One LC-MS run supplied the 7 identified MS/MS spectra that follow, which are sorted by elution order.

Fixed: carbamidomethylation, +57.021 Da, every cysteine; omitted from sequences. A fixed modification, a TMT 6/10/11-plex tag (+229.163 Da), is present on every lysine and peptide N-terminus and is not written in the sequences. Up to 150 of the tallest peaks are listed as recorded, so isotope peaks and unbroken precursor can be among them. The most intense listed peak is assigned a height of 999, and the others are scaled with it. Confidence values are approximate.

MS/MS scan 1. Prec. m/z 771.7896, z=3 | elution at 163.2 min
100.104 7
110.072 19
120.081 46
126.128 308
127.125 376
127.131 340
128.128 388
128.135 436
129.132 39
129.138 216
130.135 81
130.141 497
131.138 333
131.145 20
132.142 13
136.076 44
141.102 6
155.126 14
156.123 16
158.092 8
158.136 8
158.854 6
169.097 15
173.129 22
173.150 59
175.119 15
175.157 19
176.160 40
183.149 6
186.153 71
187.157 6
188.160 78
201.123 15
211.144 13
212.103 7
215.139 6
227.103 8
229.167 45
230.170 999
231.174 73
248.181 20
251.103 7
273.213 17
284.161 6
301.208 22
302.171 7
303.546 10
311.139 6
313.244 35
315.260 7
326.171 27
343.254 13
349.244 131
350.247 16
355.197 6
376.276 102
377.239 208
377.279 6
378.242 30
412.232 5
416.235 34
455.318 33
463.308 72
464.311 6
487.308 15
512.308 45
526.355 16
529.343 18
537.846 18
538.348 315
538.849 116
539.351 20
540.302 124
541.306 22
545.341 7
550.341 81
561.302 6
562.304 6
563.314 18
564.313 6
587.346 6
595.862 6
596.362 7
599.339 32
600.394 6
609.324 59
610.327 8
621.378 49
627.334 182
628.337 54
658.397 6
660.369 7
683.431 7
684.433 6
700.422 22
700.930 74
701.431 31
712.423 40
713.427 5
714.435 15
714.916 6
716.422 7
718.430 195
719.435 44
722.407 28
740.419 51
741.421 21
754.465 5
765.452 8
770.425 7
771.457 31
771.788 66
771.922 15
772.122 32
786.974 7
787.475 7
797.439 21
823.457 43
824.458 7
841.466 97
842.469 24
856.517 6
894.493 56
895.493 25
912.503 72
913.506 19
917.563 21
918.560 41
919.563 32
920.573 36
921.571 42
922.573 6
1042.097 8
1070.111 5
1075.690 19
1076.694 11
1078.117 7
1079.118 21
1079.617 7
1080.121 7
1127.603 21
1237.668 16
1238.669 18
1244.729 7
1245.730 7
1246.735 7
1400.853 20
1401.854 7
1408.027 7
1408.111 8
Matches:
1) FYSITAPLDKPASSK picked at isotope +1 [99%]
Elemental formula: C99[13C]12H177N20[15N]3O29 | Cleavages seen: 13 of 14
Peaks accounted for:
mz,ion
376.276,y1
463.308,y2
550.341,y3
621.378,y4
718.430,y5
1075.690,y6
538.348,y6^2
595.862,y7^2
1400.853,y9
700.930,y9^2
786.974,y11^2
377.239,b1
540.302,b2
627.334,b3
740.419,b4
841.466,b5
912.503,b6
1237.668,b9
700.422,y5-H2O
529.343,y6-H2O^2
587.346,y7-NH3^2
609.324,b3-H2O
722.407,b4-H2O
823.457,b5-H2O
894.493,b6-H2O
349.244,a1
512.308,a2
599.339,a3
712.423,a4
765.452,precursor-H2O^3
771.457,precursor^3
141.102,internal AP-CO
169.097,internal AP
173.129,internal SI-CO
183.149,internal PL-CO
201.123,internal SI
211.144,internal PL
215.139,internal IT
251.103,internal YS
284.161,internal SIT-H2O
302.171,internal SIT
326.171,internal PLD
455.318,internal KP
526.355,internal KPA
683.431,internal PLDK
120.081,imm. F
136.076,imm. Y
230.170,cleaved tag
126.128,reporter ion
127.125,reporter ion
127.131,reporter ion
128.128,reporter ion
128.135,reporter ion
129.132,reporter ion
129.138,reporter ion
130.135,reporter ion
130.141,reporter ion
131.138,reporter ion
131.145,reporter ion
132.142,reporter ion+i
231.174,cleaved tag+i
350.247,a1+i
377.279,y1+i
378.242,b1+i
464.311,y2+i
538.849,y6^2+i
539.351,y6^2+2i
541.306,b2+i
596.362,y7^2+i
610.327,b3-H2O+i
628.337,b3+i
684.433,internal PLDK+i
701.431,y9^2+i
713.427,a4+i
719.435,y5+i
741.421,b4+i
771.788,precursor^3+i
772.122,precursor^3+2i
787.475,y11^2+i
824.458,b5-H2O+i
842.469,b5+i
895.493,b6-H2O+i
913.506,b6+i
1076.694,y6+i
1238.669,b9+i
1401.854,y9+i

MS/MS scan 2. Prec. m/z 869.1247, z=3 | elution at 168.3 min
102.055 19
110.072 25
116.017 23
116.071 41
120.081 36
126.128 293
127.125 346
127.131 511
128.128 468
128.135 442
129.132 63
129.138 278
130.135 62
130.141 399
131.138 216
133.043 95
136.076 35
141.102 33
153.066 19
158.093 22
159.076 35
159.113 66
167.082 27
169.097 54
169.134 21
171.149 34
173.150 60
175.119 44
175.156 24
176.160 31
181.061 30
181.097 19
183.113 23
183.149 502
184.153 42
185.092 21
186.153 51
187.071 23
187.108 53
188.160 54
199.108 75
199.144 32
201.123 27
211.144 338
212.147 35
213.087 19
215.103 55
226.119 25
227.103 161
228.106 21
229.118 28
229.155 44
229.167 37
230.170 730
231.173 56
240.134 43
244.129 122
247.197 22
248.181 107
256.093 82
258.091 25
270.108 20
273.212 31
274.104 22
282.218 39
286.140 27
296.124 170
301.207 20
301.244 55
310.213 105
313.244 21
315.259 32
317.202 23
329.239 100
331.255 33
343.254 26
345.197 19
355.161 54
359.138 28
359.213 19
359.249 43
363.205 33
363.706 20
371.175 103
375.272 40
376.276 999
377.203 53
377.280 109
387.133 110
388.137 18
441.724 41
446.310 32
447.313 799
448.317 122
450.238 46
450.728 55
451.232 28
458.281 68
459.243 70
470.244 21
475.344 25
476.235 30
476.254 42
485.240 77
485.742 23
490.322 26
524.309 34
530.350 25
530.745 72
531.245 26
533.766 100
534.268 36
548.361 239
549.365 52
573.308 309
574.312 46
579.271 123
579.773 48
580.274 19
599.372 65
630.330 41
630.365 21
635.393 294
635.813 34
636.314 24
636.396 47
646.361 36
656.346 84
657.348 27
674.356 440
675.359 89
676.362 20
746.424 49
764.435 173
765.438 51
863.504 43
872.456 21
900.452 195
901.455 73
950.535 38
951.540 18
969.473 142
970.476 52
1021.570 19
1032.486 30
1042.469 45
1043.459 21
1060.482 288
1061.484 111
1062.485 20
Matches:
1) VEDTPECPLVVDASVESTAK picked at isotope +1 [99%]
Elemental formula: C106[13C]8H188N24[15N]2O40S | Cleavages seen: 14 of 19
Peaks accounted for:
mz,ion
376.276,y1
447.313,y2
548.361,y3
635.393,y4
764.435,y5
863.504,y6
950.535,y7
1021.570,y8
329.239,b1
458.281,b2
573.308,b3
674.356,b4
900.452,b6
1060.482,b7
359.249,y1-NH3
530.350,y3-H2O
746.424,y5-H2O
656.346,b4-H2O
1042.469,b7-H2O
301.244,a1
646.361,a4
872.456,a6
1032.486,a7
159.076,internal AS
159.113,internal SV-CO
169.097,internal SV-H2O
171.149,internal VV-CO
181.097,internal TP-H2O
183.149,internal PL-CO
187.071,internal DA
187.108,internal SV
199.108,internal TP
199.144,internal VV
201.123,internal VE-CO
211.144,internal PL
215.103,internal VD
227.103,internal PE
229.118,internal VE
256.093,internal DAS-H2O
258.091,internal CP
274.104,internal DAS
286.140,internal VDA
310.213,internal PLV
371.175,internal CPL
387.133,internal PEC
470.244,internal CPLV
524.309,internal PLVVD
102.055,imm. E
133.043,imm. C(cam)
230.170,cleaved tag
126.128,reporter ion
127.125,reporter ion
127.131,reporter ion
128.128,reporter ion
128.135,reporter ion
129.132,reporter ion
129.138,reporter ion
130.135,reporter ion
130.141,reporter ion
131.138,reporter ion
184.153,internal PL-CO+i
212.147,internal PL+i
228.106,internal PE+i
231.173,cleaved tag+i
377.280,y1+i
388.137,internal PEC+i
448.317,y2+i
549.365,y3+i
574.312,b3+i
636.396,y4+i
657.348,b4-H2O+i
675.359,b4+i
676.362,b4+2i
765.438,y5+i
901.455,b6+i
951.540,y7+i
1061.484,b7+i
1062.485,b7+2i

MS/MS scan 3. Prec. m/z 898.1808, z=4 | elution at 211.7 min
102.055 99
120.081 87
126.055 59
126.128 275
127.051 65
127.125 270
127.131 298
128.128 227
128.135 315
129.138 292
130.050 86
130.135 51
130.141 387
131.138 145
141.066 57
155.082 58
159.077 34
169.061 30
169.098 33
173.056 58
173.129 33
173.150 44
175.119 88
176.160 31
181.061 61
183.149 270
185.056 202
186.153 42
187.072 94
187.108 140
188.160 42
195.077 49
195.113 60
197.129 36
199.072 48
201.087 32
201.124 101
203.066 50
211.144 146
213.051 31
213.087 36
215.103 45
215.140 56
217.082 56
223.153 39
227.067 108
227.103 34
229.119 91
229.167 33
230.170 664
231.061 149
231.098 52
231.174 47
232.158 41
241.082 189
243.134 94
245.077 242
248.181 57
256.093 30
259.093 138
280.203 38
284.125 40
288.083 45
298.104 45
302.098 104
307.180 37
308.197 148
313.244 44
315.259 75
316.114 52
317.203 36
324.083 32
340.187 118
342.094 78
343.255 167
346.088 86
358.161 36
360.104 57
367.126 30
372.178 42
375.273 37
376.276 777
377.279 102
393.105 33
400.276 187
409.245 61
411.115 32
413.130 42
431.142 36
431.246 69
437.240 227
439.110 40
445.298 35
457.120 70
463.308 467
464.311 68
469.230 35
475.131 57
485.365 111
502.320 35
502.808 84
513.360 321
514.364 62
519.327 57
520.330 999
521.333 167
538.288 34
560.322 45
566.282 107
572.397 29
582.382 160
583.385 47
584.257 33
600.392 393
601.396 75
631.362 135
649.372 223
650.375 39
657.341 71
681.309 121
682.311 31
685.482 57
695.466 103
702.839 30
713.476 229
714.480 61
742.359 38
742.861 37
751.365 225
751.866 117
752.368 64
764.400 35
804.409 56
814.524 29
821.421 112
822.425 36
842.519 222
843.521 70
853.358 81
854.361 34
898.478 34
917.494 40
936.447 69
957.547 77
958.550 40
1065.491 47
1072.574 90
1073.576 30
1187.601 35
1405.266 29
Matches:
1) LGLSIEDDDEADDVEELPPLEEDGDEGSK picked at isotope +1 [99%]
Elemental formula: C145[13C]8H240N32[15N]2O64 | Cleavages seen: 19 of 28
Peaks accounted for:
mz,ion
376.276,y1
463.308,y2
232.158,y2^2
520.330,y3
649.372,y4
764.400,y5
821.421,y6
936.447,y7
1065.491,y8
702.839,y11^2
751.365,y12^2
343.255,b1
400.276,b2
513.360,b3
600.392,b4
713.476,b5
842.519,b6
957.547,b7
1072.574,b8
1187.601,b9
445.298,y2-H2O
223.153,y2-H2O^2
502.320,y3-H2O
631.362,y4-H2O
742.359,y12-H2O^2
582.382,b4-H2O
695.466,b5-H2O
315.259,a1
485.365,a3
572.397,a4
685.482,a5
814.524,a6
159.077,internal AD-CO
173.056,internal DG
173.129,internal LS-CO
183.149,internal LP-CO
187.072,internal AD
187.108,internal DV-CO
195.113,internal PP
201.087,internal EA
201.124,internal LS
203.066,internal DD-CO
211.144,internal LP
215.103,internal DV
215.140,internal IE-CO
217.082,internal ED-CO
227.067,internal ED-H2O
229.119,internal VE
231.061,internal DD
231.098,internal EE-CO
241.082,internal EE-H2O
243.134,internal IE
245.077,internal ED
259.093,internal EE
288.083,internal DGD
298.104,internal DEA-H2O
302.098,internal ADD
308.197,internal LPP
316.114,internal DEA
340.187,internal ELP
342.094,internal EDD-H2O
346.088,internal DDD
358.161,internal IED
360.104,internal EDD
372.178,internal EEL
431.142,internal DDEA
437.240,internal ELPP
469.230,internal EELP
475.131,internal EDDD
566.282,internal PPLEE
584.257,internal PLEED
681.309,internal PPLEED
102.055,imm. E
230.170,cleaved tag
126.128,reporter ion
127.125,reporter ion
127.131,reporter ion
128.128,reporter ion
128.135,reporter ion
129.138,reporter ion
130.135,reporter ion
130.141,reporter ion
131.138,reporter ion
231.174,cleaved tag+i
377.279,y1+i
464.311,y2+i
514.364,b3+i
521.333,y3+i
583.385,b4-H2O+i
601.396,b4+i
650.375,y4+i
682.311,internal PPLEED+i
714.480,b5+i
742.861,y12-H2O^2+i
751.866,y12^2+i
752.368,y12^2+2i
822.425,y6+i
843.521,b6+i
958.550,b7+i
1073.576,b8+i

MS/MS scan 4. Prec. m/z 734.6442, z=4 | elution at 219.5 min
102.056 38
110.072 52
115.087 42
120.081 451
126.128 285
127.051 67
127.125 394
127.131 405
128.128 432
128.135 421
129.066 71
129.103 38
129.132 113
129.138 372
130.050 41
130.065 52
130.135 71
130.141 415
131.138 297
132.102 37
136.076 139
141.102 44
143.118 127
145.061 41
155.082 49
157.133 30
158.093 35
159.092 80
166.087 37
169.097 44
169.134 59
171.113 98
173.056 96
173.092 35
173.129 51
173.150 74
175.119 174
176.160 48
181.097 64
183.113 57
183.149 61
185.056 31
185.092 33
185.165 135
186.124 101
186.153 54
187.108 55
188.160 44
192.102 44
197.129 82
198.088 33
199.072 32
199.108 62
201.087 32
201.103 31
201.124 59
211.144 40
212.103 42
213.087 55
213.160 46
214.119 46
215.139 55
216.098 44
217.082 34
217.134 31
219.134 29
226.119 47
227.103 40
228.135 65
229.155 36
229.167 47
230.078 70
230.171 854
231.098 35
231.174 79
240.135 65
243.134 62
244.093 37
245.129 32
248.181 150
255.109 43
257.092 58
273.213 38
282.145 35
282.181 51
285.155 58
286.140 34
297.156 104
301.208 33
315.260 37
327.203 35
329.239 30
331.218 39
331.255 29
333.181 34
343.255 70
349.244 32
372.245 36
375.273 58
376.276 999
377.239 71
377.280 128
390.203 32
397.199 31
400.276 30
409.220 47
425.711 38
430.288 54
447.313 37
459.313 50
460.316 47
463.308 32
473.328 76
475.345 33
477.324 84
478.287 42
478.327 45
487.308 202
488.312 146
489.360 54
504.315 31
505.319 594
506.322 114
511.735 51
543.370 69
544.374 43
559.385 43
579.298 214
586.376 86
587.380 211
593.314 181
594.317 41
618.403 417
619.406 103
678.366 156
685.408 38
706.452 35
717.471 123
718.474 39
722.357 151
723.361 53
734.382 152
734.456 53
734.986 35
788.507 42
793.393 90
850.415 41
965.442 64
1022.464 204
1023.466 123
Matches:
1) FTDEAGDGLAGLNVLGDGNTAVIEK picked at isotope +1 [98%]
Elemental formula: C122[13C]8H210N30[15N]2O44 | Cleavages seen: 13 of 24
Peaks accounted for:
mz,ion
376.276,y1
505.319,y2
618.403,y3
717.471,y4
788.507,y5
377.239,b1
478.287,b2
593.314,b3
722.357,b4
793.393,b5
850.415,b6
965.442,b7
1022.464,b8
487.308,y2-H2O
349.244,a1
230.078,internal GDG
244.093,internal AGD
285.155,internal GLN
286.140,internal DGL
327.203,internal LNV
102.056,imm. E
120.081,imm. F
230.171,cleaved tag
126.128,reporter ion
127.125,reporter ion
127.131,reporter ion
128.128,reporter ion
128.135,reporter ion
129.132,reporter ion
129.138,reporter ion
130.135,reporter ion
130.141,reporter ion
131.138,reporter ion
231.174,cleaved tag+i
377.280,y1+i
506.322,y2+i
594.317,b3+i
619.406,y3+i
718.474,y4+i
723.361,b4+i
1023.466,b8+i

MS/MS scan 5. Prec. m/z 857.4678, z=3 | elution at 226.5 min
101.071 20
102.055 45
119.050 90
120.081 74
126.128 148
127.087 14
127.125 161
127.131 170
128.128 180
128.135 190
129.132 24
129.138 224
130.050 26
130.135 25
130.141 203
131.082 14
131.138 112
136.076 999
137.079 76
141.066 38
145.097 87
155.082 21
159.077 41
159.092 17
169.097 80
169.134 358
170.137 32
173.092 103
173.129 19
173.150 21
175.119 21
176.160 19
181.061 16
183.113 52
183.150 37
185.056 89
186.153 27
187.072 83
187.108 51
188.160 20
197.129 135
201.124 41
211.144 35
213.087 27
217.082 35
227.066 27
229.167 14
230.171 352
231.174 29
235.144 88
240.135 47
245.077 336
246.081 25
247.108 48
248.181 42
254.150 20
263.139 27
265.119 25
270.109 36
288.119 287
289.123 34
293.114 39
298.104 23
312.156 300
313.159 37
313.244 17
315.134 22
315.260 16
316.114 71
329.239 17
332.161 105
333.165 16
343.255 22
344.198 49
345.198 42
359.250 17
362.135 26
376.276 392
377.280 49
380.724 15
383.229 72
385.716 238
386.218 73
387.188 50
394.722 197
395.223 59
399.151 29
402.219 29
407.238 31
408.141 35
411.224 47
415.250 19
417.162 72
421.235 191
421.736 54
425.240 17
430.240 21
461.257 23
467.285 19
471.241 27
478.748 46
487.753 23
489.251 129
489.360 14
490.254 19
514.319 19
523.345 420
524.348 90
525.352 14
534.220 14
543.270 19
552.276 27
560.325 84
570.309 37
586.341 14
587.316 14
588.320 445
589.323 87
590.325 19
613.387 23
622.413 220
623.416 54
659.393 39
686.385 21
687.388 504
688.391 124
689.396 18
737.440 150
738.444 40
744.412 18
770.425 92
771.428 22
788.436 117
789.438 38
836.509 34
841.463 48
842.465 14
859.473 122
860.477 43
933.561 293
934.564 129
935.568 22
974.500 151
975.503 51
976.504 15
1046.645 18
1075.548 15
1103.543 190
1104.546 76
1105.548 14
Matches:
1) DGSVVTADEYVSALPVDVFK picked at isotope +1 [99%]
Elemental formula: C111[13C]8H187N23[15N]2O37 | Cleavages seen: 15 of 19 | Protein: Amine oxidase (EHUX00137_LOCUS34661, A0A7S3WW15) | Protein's organism: Emiliania huxleyi
Peaks accounted for:
mz,ion
376.276,y1
523.345,y2
622.413,y3
737.440,y4
836.509,y5
933.561,y6
467.285,y6^2
1046.645,y7
402.219,b2
489.251,b3
588.320,b4
687.388,b5
788.436,b6
859.473,b7
974.500,b8
1103.543,b9
359.250,y1-NH3
471.241,b3-H2O
570.309,b4-H2O
770.425,b6-H2O
841.463,b7-H2O
461.257,a3
560.325,a4
659.393,a5
1075.548,a9
131.082,internal SA-CO
141.066,internal SA-H2O
145.097,internal TA-CO
155.082,internal TA-H2O
159.077,internal SA
169.097,internal SV-H2O
169.134,internal PV-CO
173.092,internal TA
173.129,internal VT-CO
183.113,internal VT-H2O
183.150,internal LP-CO
187.072,internal AD
187.108,internal SV
197.129,internal PV
201.124,internal VT
211.144,internal LP
217.082,internal DE-CO
227.066,internal DE-H2O
235.144,internal YV-CO
245.077,internal DE
263.139,internal YV
265.119,internal EY-CO
270.109,internal TAD-H2O
288.119,internal TAD
293.114,internal EY
298.104,internal ADE-H2O
312.156,internal PVD
316.114,internal ADE
387.188,internal VTAD
408.141,internal DEY
411.224,internal PVDV
417.162,internal TADE
425.240,internal LPVD
102.055,imm. E
120.081,imm. F
136.076,imm. Y
230.171,cleaved tag
126.128,reporter ion
127.125,reporter ion
127.131,reporter ion
128.128,reporter ion
128.135,reporter ion
129.132,reporter ion
129.138,reporter ion
130.135,reporter ion
130.141,reporter ion
131.138,reporter ion
137.079,imm. Y+i
170.137,internal PV-CO+i
231.174,cleaved tag+i
246.081,internal DE+i
289.123,internal TAD+i
313.159,internal PVD+i
377.280,y1+i
490.254,b3+i
524.348,y2+i
525.352,y2+2i
589.323,b4+i
590.325,b4+2i
623.416,y3+i
688.391,b5+i
689.396,b5+2i
738.444,y4+i
771.428,b6-H2O+i
789.438,b6+i
842.465,b7-H2O+i
860.477,b7+i
934.564,y6+i
935.568,y6+2i
975.503,b8+i
976.504,b8+2i
1104.546,b9+i
1105.548,b9+2i

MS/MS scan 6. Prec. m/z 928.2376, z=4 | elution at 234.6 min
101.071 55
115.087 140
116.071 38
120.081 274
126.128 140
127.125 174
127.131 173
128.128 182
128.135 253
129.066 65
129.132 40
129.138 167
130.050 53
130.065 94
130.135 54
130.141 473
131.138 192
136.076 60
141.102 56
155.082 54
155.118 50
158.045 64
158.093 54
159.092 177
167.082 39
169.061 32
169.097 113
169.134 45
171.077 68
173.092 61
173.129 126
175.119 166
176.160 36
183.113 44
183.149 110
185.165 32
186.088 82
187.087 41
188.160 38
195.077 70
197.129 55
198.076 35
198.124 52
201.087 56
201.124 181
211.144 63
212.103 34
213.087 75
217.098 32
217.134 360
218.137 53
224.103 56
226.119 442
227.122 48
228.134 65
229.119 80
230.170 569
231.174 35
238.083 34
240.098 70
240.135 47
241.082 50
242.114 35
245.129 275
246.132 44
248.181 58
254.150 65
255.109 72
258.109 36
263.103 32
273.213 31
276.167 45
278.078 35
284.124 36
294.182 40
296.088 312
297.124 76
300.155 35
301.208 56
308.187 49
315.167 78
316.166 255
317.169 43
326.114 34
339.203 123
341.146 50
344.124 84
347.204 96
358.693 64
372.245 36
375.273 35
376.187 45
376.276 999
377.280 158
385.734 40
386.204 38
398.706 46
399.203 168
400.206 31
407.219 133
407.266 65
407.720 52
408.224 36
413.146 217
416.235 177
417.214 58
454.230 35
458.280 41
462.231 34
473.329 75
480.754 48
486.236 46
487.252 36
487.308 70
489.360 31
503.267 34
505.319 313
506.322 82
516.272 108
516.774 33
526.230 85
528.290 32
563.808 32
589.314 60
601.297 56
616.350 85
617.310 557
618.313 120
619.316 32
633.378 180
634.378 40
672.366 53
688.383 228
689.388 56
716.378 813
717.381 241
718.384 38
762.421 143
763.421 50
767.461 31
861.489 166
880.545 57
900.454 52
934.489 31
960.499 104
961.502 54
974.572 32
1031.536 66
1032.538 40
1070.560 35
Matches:
1) ADSNVPFATSLNASLAETDPQLFDIVEQEK picked at isotope +2 [90%]
Elemental formula: C158[13C]8H261N37[15N]2O56 | Cleavages seen: 13 of 29
Peaks accounted for:
mz,ion
376.276,y1
505.319,y2
633.378,y3
762.421,y4
861.489,y5
974.572,y6
301.208,b1
416.235,b2
503.267,b3
617.310,b4
716.378,b5
960.499,b7
1031.536,b8
487.308,y2-H2O
616.350,y3-NH3
308.187,y3-H2O^2
273.213,a1
589.314,a4
688.383,a5
315.167,internal SLN
316.166,internal PFA
339.203,internal PQL
341.146,internal DPQ
376.187,internal LFD
386.204,internal SLNA
417.214,internal PFAT
454.230,internal DPQL
601.297,internal PQLFD
101.071,imm. Q
120.081,imm. F
230.170,cleaved tag
126.128,reporter ion
127.125,reporter ion
127.131,reporter ion
128.128,reporter ion
128.135,reporter ion
129.132,reporter ion
129.138,reporter ion
130.135,reporter ion
130.141,reporter ion
131.138,reporter ion
231.174,cleaved tag+i
317.169,internal PFA+i
377.280,y1+i
506.322,y2+i
618.313,b4+i
619.316,b4+2i
634.378,y3+i
689.388,a5+i
717.381,b5+i
718.384,b5+2i
763.421,y4+i
961.502,b7+i
1032.538,b8+i

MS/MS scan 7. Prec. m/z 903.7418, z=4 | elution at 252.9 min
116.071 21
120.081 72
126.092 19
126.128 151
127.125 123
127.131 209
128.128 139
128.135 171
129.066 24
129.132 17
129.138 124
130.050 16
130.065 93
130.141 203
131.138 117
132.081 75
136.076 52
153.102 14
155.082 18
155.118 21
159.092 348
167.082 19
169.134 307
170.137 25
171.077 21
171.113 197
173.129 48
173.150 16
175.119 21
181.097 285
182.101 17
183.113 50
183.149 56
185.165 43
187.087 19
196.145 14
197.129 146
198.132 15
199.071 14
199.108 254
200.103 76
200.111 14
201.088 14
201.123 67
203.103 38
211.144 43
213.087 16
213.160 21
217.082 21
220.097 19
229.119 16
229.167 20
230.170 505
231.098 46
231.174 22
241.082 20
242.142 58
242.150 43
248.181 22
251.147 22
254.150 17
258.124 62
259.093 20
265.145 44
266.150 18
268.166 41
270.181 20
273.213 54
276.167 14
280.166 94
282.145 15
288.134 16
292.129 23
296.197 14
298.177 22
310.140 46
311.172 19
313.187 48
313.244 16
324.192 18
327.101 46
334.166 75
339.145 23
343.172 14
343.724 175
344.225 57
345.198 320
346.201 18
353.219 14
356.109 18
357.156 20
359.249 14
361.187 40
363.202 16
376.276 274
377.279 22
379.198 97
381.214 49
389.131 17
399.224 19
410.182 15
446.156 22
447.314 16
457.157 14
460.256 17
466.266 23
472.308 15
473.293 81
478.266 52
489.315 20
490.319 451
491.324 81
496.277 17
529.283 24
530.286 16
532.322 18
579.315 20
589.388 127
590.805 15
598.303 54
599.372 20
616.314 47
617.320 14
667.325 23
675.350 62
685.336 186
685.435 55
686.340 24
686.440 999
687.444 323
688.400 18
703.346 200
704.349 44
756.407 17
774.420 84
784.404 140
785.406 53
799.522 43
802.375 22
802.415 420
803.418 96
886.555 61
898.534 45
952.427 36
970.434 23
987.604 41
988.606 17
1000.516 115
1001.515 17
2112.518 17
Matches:
1) DPSSSVPTPTVTEEDIAQIVAAWTSIPVNK picked at isotope +1 [90%]
Elemental formula: C155[13C]8H262N36[15N]2O53 | Cleavages seen: 13 of 29
Peaks accounted for:
mz,ion
376.276,y1
490.319,y2
589.388,y3
686.440,y4
343.724,y4^2
799.522,y5
886.555,y6
987.604,y7
345.198,b1
529.283,b3
616.314,b4
703.346,b5
802.415,b6
1000.516,b8
359.249,y1-NH3
472.308,y2-H2O
473.293,y2-NH3
598.303,b4-H2O
685.336,b5-H2O
784.404,b6-H2O
675.350,a5
774.420,a6
169.134,internal VP-CO
171.113,internal VA
173.129,internal TV-CO
181.097,internal PT-H2O
183.113,internal TV-H2O
183.149,internal IP-CO
185.165,internal IV-CO
197.129,internal VP
199.108,internal PT
200.103,internal AQ
201.123,internal TV
203.103,internal TE-CO
211.144,internal IP
213.087,internal TE-H2O
213.160,internal IV
229.119,internal DI
231.098,internal TE
241.082,internal EE-H2O
242.150,internal QI
258.124,internal AW
259.093,internal EE
280.166,internal VPT-H2O
288.134,internal WT
298.177,internal VPT
311.172,internal PVN
313.187,internal IAQ
399.224,internal TPTV
496.277,internal PTPTV
159.092,imm. W
230.170,cleaved tag
126.128,reporter ion
127.125,reporter ion
127.131,reporter ion
128.128,reporter ion
128.135,reporter ion
129.132,reporter ion
129.138,reporter ion
130.141,reporter ion
131.138,reporter ion
170.137,internal VP-CO+i
182.101,internal PT-H2O+i
198.132,internal VP+i
200.111,internal PT+i
231.174,cleaved tag+i
344.225,y4^2+i
346.201,b1+i
377.279,y1+i
491.324,y2+i
530.286,b3+i
617.320,b4+i
686.340,b5-H2O+i
687.444,y4+i
704.349,b5+i
785.406,b6-H2O+i
803.418,b6+i
988.606,y7+i
1001.515,b8+i

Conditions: The sample was obtained from Emiliania huxleyi. The protein sample was treated with trypsin for digestion. Spectra were acquired by HCD fragmentation; the instrument was Q Exactive HF.